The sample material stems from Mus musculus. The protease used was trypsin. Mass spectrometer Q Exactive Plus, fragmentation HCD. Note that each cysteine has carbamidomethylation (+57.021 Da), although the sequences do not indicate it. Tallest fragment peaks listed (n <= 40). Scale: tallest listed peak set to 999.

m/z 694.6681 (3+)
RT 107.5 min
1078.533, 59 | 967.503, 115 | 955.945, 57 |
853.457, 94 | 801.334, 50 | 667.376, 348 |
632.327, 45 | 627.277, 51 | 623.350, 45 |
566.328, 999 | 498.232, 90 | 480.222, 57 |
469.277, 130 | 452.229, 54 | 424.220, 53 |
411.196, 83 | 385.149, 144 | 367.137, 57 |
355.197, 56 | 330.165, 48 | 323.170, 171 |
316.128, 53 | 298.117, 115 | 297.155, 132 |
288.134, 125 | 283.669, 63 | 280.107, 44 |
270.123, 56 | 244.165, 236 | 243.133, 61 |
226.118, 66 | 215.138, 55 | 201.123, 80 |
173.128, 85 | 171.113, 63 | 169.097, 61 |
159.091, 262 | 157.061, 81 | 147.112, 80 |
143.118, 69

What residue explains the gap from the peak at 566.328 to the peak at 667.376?
Here the gap is 101.048, a match for threonine (T) with its residue mass of 101.048.

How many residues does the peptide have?
It contains 18 residues.

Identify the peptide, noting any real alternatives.
EWSLESSPAQNWTPPQPK
Confidence: 99%
Also possible: n/a

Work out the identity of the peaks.
y1 (147.11); imm W (159.09); int PA (169.10); int SL-CO (173.13); int SL (201.12); int LE-CO (215.14); int PQ (226.12); int LE (243.13); y2 (244.17); y5^2 (283.67); a2 (288.13); int PAQ (297.16); b2-H2O (298.12); b2 (316.13); int PPQ (323.17); int SLE (330.17); y3-NH3 (355.20); b3-H2O (385.15); int PAQN (411.20); int TPPQ (424.22); y4 (469.28); b4-H2O (498.23); y5 (566.33); b5-H2O (627.28); y11^2 (632.33); y6 (667.38); b7-H2O (801.33); y7 (853.46); y8 (967.50); y9-NH3 (1078.53)

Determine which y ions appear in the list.
y1, y2, y4, y5, y6, y7, y8 and y11.

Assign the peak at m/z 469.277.
m/z 469.277 is identified as y4, representing the last 4 residues (PQPK), charge 1+.

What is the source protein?
ADP-ribosylation factor GTPase-activating protein 1 (Arfgap1, Q9EPJ9), residues 123 to 140.